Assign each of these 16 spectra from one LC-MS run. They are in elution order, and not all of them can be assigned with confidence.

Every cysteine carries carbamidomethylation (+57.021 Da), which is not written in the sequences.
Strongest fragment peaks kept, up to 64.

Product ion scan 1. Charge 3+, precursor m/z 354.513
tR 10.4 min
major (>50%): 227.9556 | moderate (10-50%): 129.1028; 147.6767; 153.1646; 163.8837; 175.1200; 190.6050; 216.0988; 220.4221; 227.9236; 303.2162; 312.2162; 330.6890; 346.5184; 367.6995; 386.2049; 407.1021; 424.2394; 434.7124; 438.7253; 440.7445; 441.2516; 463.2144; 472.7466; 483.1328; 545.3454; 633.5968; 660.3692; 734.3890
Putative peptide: NASEDEIKR (prob. 90%)
Peak annotations: 175.1200 y1; 303.2162 y2; 330.6890 y5++; 386.2049 y6-H2O++; 438.7253 y7++; 545.3454 y4; 660.3692 y5

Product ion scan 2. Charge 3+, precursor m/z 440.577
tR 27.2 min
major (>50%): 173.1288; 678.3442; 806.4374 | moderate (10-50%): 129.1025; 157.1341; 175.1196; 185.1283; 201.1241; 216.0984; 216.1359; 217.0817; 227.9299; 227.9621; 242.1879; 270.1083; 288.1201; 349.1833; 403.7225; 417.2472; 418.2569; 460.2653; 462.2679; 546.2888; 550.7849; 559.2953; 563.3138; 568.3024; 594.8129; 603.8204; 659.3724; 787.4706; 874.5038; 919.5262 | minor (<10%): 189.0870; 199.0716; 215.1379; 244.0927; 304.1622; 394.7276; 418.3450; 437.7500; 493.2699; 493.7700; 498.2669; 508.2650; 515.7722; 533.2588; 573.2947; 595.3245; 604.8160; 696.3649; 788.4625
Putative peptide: IASELKDTISSR (prob. 99%)
Peak annotations: 157.1341 a2; 173.1288 int(IS-CO); 175.1196 y1; 185.1283 b2; 189.0870 int(SE-CO); 199.0716 int(SE-H2O); 201.1241 int(IS); 215.1379 int(TI); 217.0817 int(SE); 242.1879 int(LK); 270.1083 int(ASE-H2O); 288.1201 int(ASE); 349.1833 y3; 403.7225 y7++; 460.2653 y8++; 462.2679 y4; 546.2888 y5-NH3; 559.2953 y10-H2O++; 563.3138 y5; 568.3024 y10++; 594.8129 y11-H2O++; 603.8204 y11++; 678.3442 y6; 806.4374 y7; 919.5262 y8

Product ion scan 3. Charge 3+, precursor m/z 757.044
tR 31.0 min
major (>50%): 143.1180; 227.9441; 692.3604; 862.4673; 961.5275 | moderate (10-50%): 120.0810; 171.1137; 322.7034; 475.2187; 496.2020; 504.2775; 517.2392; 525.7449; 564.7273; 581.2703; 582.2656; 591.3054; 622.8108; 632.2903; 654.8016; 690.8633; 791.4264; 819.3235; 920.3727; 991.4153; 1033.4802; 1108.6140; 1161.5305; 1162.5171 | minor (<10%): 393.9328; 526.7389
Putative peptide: AVATGKM(ox)DENQFVAVTSTNAAK (prob. 90%)
Peak annotations: 120.0810 F immonium; 143.1180 a2; 171.1137 b2; 504.2775 y5; 517.2392 b10++; 581.2703 b11++; 591.3054 y6; 654.8016 b12++; 692.3604 y7; 791.4264 y8; 862.4673 y9; 961.5275 y10; 1033.4802 b10; 1108.6140 y11; 1161.5305 b11

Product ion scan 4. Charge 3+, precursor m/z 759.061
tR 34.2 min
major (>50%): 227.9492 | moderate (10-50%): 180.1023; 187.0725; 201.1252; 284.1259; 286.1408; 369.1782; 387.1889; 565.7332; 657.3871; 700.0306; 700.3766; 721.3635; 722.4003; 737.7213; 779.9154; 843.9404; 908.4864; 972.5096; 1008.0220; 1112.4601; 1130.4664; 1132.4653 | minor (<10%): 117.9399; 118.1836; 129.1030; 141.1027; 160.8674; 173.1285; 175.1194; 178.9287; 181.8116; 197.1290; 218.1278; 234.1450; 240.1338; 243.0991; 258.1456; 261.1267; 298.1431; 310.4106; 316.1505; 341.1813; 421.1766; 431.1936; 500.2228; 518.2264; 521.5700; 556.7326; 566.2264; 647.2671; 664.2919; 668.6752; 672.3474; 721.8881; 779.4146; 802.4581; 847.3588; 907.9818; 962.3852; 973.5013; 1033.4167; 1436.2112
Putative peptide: IM(ox)AEKEDEELLRPVTTTQR (prob. 90%)
Peak annotations: 175.1194 y1; 197.1290 b2-CH4SO; 261.1267 b2; 657.3871 y11++; 672.3474 y17+++; 721.3635 y18+++; 737.7213 precursor-CH4SO+++; 779.4146 y13++; 779.9154 y13++ iso1; 843.9404 y14++; 907.9818 y15++; 908.4864 y15++ iso1; 972.5096 y16++; 1008.0220 y17++

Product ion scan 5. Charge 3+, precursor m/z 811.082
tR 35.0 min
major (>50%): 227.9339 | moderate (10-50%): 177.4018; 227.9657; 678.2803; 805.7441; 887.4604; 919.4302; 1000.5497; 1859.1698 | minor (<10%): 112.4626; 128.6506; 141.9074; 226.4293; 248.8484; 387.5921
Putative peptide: QRYDDQLKQQQLLNEENLR (prob. 60%)
Peak annotations: 678.2803 b5; 887.4604 y7; 919.4302 b7; 1000.5497 y8

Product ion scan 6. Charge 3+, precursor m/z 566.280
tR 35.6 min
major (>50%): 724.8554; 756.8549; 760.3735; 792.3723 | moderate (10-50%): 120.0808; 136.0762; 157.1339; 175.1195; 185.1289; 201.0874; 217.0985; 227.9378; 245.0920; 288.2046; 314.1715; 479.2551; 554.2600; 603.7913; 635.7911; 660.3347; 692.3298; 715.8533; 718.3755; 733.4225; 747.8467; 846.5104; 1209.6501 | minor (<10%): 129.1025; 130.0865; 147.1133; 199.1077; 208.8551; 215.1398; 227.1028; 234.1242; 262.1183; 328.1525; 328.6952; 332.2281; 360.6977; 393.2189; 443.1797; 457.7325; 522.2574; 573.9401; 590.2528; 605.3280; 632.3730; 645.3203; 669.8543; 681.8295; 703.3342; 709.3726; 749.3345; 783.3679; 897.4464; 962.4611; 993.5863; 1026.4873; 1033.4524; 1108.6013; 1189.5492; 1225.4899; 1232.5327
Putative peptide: IAELYEEEM(ox)RELR (prob. 99%)
Peak annotations: 136.0762 Y immonium; 157.1339 a2; 175.1195 y1; 185.1289 b2; 288.2046 y2; 314.1715 b3; 328.6952 y5-CH4SO++; 360.6977 y5++; 522.2574 y8-CH4SO++; 554.2600 y8++; 603.7913 y9-CH4SO++; 635.7911 y9++; 660.3347 y10-CH4SO++; 692.3298 y10++; 724.8554 y11-CH4SO++; 747.8467 y11-H2O++; 756.8549 y11++; 760.3735 y12-CH4SO++; 783.3679 y12-H2O++; 792.3723 y12++

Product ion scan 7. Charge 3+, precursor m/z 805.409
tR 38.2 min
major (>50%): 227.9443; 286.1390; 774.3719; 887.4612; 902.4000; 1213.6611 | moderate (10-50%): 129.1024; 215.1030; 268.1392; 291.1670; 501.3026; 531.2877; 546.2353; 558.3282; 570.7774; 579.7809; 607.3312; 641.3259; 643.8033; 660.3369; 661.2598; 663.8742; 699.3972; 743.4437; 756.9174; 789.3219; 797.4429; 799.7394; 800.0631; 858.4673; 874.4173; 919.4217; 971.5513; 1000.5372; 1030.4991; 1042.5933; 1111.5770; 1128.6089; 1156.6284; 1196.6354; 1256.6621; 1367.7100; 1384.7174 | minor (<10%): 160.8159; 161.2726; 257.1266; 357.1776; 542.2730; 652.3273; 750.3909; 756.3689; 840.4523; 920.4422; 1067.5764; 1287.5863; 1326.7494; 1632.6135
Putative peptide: (pyro)-QRYDDQLKQQQLLNEENLR (prob. 99%)
Peak annotations: 257.1266 int(QQ); 268.1392 b2; 357.1776 int(DQL); 531.2877 y4; 546.2353 b4; 570.7774 b9-H2O++; 579.7809 b9++; 643.8033 b10++; 660.3369 y5; 661.2598 b5; 756.3689 y6-H2O; 756.9174 y12++; 774.3719 y6; 789.3219 b6; 799.7394 precursor-NH3+++; 887.4612 y7; 902.4000 b7; 1000.5372 y8; 1030.4991 b8; 1111.5770 y9-NH3; 1128.6089 y9; 1256.6621 y10; 1367.7100 y11-NH3; 1384.7174 y11

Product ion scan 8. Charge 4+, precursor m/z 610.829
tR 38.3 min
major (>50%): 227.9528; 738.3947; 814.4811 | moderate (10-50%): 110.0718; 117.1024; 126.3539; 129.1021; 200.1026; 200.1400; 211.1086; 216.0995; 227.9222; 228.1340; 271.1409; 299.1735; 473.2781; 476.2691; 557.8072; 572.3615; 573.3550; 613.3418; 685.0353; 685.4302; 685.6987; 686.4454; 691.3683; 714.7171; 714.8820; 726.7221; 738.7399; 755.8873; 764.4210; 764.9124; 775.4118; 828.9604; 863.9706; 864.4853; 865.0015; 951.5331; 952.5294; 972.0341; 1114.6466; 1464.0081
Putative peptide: VQAAQSEAKVVSQYHELVVQAR (prob. 99%)
Peak annotations: 110.0718 H immonium; 200.1026 int(QA); 200.1400 a2; 211.1086 b2-NH3; 216.0995 int(QS); 228.1340 b2; 271.1409 int(QAA); 299.1735 b3; 473.2781 y4; 476.2691 y8++; 557.8072 y9++; 572.3615 y5; 685.4302 y6; 714.7171 y19+++; 714.8820 y12++; 738.3947 y20+++; 764.4210 y13++; 814.4811 y7; 863.9706 y15++; 951.5331 y8; 952.5294 y8 iso1; 972.0341 y17++

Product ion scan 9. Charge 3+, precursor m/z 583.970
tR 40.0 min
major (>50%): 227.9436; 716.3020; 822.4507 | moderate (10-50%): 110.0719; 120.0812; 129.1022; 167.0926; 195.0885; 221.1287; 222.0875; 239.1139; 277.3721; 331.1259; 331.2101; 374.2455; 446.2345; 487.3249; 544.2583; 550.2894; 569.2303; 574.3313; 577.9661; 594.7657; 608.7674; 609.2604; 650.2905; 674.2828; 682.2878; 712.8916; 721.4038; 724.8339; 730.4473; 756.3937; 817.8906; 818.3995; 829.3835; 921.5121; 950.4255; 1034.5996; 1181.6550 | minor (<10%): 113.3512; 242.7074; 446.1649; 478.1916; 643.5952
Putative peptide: THSDQFLVTFKDVGR (prob. 99%)
Peak annotations: 110.0719 H immonium; 120.0812 F immonium; 239.1139 b2; 331.1259 int(SDQ); 331.2101 y3; 446.2345 y4; 478.1916 int(SDQF); 550.2894 y14+++; 569.2303 b5; 574.3313 y5; 577.9661 precursor-H2O+++; 712.8916 y12++; 716.3020 b6; 721.4038 y6; 756.3937 y13++; 822.4507 y7; 829.3835 b7; 921.5121 y8; 1034.5996 y9; 1181.6550 y10

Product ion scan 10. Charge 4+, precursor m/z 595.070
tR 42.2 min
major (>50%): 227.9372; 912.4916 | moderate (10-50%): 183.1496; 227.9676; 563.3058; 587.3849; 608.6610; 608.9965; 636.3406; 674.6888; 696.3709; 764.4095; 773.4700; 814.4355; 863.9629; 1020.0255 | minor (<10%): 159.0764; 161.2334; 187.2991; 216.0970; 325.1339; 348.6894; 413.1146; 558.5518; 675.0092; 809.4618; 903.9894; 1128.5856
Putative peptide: GAPLNTPVTEDRFGILTEKYR (prob. 90%)
Peak annotations: 348.6894 y5++; 608.6610 y15+++; 608.9965 y15+++ iso1; 696.3709 y5; 809.4618 y6; 814.4355 y13++; 863.9629 y14++; 903.9894 y15-NH3++; 912.4916 y15++; 1020.0255 y17++

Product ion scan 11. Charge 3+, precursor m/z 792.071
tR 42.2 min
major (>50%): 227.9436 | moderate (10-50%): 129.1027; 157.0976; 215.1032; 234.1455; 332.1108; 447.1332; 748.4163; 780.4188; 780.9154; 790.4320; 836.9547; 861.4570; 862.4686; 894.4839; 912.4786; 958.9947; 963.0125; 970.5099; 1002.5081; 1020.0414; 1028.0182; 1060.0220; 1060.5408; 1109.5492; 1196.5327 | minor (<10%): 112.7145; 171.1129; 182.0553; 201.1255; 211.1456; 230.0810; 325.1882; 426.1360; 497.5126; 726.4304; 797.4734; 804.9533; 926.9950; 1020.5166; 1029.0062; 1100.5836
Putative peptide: GVVDSEDLPLNISREM(ox)LQQSK (prob. 90%)
Peak annotations: 129.1027 a2; 157.0976 b2; 234.1455 y2; 325.1882 int(PLN); 332.1108 int(DSE); 748.4163 y13-CH4SO++; 780.4188 y13++; 780.9154 y13++ iso1; 836.9547 y14++; 926.9950 y16-CH4SO++; 958.9947 y16++; 970.5099 y17-CH4SO++; 1002.5081 y17++; 1028.0182 y18-CH4SO++; 1060.0220 y18++; 1109.5492 y19++

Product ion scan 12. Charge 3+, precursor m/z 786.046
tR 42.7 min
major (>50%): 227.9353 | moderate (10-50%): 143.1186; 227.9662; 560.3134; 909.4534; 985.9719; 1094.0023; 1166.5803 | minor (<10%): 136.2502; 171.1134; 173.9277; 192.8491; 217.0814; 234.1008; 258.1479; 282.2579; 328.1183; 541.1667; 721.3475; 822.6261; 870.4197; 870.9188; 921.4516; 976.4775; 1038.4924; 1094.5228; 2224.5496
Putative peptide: GLSEETTEETLKESFDGSIGAR (prob. 90%)
Peak annotations: 143.1186 a2; 171.1134 b2; 258.1479 b3; 560.3134 y6; 870.4197 y16++; 870.9188 y16++ iso1; 909.4534 y9; 976.4775 y18-H2O++; 1038.4924 y10; 1166.5803 y11

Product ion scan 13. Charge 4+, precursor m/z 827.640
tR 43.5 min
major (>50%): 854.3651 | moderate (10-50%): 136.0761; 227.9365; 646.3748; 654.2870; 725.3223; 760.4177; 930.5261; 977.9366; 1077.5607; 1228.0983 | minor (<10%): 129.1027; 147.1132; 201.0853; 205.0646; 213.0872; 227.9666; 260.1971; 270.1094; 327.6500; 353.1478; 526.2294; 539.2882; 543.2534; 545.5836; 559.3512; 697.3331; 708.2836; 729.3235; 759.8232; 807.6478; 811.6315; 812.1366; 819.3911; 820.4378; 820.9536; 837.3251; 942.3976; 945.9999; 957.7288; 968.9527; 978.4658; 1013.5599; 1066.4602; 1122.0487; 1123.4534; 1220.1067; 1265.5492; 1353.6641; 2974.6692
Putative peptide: (pyro)-QREEQAEPDGTEEADKSAYLM(ox)GLNSADLLK (prob. 99%)
Peak annotations: 129.1027 y1-H2O; 136.0761 Y immonium; 147.1132 y1; 201.0853 int(AE); 205.0646 int(M(ox)G); 213.0872 int(PD); 260.1971 y2; 270.1094 int(PDG); 327.6500 b5++; 526.2294 b4; 539.2882 y10++; 543.2534 int(REEQ); 559.3512 y5; 646.3748 y6; 654.2870 b5; 708.2836 b6-NH3; 725.3223 b6; 760.4177 y7; 820.4378 y15++; 837.3251 b7-NH3; 854.3651 b7; 930.5261 y9; 942.3976 b17++; 1013.5599 y10-CH4SO; 1066.4602 b9; 1077.5607 y10; 1123.4534 b10; 1265.5492 b23-H2O++

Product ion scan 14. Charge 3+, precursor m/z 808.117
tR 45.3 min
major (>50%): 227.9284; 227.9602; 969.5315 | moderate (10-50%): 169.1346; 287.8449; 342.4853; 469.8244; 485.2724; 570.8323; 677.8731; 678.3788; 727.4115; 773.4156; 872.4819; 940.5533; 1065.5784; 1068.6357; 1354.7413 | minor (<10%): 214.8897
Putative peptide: EGDIVKRTGAIVDVPVGEELLGR (prob. 60%)
Peak annotations: 485.2724 y9++; 570.8323 b11++; 677.8731 b13++; 678.3788 b13++ iso1; 727.4115 b14++; 773.4156 y7; 872.4819 y8; 969.5315 y9; 1354.7413 b13

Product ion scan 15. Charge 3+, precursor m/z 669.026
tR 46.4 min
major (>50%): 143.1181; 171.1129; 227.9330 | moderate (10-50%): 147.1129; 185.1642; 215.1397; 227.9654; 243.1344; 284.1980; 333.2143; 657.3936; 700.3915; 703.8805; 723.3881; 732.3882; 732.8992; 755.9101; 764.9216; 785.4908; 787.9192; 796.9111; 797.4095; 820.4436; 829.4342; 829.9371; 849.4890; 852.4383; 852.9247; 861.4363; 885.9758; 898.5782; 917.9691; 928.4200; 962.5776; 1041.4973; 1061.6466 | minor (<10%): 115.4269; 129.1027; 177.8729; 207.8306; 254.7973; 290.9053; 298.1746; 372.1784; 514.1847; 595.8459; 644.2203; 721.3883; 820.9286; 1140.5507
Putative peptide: AVLEEGTDEVIKM(ox)LQSVK (prob. 99%)
Peak annotations: 129.1027 y1-H2O; 143.1181 a2; 147.1129 y1; 171.1129 b2; 215.1397 int(LE-CO); 243.1344 int(LE); 284.1980 b3; 333.2143 y3; 372.1784 int(LEE); 595.8459 y10++; 657.3936 y6-CH4SO; 700.3915 y13-CH4SO++; 703.8805 y12++; 721.3883 y6; 723.3881 y13-H2O++; 732.3882 y13++; 785.4908 y7-CH4SO; 787.9192 y14-H2O++; 796.9111 y14++; 797.4095 y14++ iso1; 829.4342 y15-CH4SO++; 829.9371 y15-CH4SO++ iso1; 849.4890 y7; 852.4383 y15-H2O++; 852.9247 y15-NH3++; 861.4363 y15++; 885.9758 y16-CH4SO++; 898.5782 y8-CH4SO; 917.9691 y16++; 962.5776 y8; 1061.6466 y9

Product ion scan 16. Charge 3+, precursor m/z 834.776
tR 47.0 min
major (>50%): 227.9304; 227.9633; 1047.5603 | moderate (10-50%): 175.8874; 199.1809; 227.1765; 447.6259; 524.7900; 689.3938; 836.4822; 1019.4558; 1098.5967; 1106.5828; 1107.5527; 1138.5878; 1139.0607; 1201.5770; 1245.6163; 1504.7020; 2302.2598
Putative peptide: LLEGEESRIAM(ox)PLPNFSSLNLR (prob. 60%)
Peak annotations: 199.1809 a2; 227.1765 b2; 689.3938 y6; 1047.5603 y9; 1098.5967 b10; 1106.5828 y20-CH4SO++; 1138.5878 y20++; 1245.6163 b11

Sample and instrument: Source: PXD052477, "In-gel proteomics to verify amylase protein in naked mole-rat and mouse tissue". Species listed for the study: Mus musculus and Heterocephalus glaber. Sample details: extract: in-gel tryptic digest. The digest was prepared with trypsin. Tandem mass spectra were obtained on Orbitrap Exploris 480 by means of HCD fragmentation.